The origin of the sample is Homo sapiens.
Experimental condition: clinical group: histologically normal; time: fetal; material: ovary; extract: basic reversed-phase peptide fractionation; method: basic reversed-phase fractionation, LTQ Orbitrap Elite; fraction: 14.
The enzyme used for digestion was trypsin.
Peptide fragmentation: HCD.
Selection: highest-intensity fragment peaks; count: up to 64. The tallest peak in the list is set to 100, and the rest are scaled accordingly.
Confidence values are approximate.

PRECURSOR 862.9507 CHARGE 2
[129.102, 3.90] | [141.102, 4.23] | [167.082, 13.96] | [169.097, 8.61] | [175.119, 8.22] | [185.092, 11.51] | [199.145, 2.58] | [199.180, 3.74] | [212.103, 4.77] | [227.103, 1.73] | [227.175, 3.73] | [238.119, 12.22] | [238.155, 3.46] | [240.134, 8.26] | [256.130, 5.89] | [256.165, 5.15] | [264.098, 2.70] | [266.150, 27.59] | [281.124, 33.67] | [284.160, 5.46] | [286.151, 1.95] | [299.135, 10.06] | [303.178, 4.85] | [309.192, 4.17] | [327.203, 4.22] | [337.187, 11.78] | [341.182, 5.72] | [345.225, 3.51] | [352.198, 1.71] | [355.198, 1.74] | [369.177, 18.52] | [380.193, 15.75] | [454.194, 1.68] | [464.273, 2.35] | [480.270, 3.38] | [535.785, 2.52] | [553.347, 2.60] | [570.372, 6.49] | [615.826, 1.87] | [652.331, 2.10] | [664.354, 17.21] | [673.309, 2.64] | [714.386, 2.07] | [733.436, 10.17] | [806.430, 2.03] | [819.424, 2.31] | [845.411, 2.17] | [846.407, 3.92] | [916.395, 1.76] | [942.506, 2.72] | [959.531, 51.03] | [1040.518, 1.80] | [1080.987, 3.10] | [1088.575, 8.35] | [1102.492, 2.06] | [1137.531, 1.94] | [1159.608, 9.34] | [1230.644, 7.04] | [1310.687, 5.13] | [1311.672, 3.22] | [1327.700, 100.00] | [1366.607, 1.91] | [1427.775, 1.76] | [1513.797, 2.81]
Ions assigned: 175.119 y1, 345.225 y3, 570.372 y5, 733.436 y6, 959.531 y8, 480.270 y8^2, 1088.575 y9, 1159.608 y10, 1230.644 y11, 615.826 y11^2, 1327.700 y12, 664.354 y12^2, 1513.797 y14, 212.103 b2, 299.135 b3, 553.347 y5-17, 942.506 y8-17, 535.785 y9-18^2, 281.124 b3-18, 380.193 b4-18, 845.411 b9-18, 1137.531 b11-18, 141.102 internal PA-28, 167.082 internal PS-18, 169.097 internal PA, 185.092 internal PS, 227.103 internal EP, 240.134 internal PAA, 266.150 internal PSV-18, 284.160 internal PSV, 355.198 internal SVPA, 369.177 internal PAAE
Candidate: [Carbamyl]-APSVPAAEPEYPKGIR
Certainty: 99%
Modified residues: carbamylation on the N-terminus
Molecular formula: C77H121N21O24
Monoisotopic mass: 1723.8893 Da
Cleavages seen: 11 of 15
Source protein: Adenylate kinase 2, mitochondrial (AK2, P54819)
Taxon: Homo sapiens
Residues whose order the peaks leave open: A1-P2, P9-E10, P12-K13, G14-I15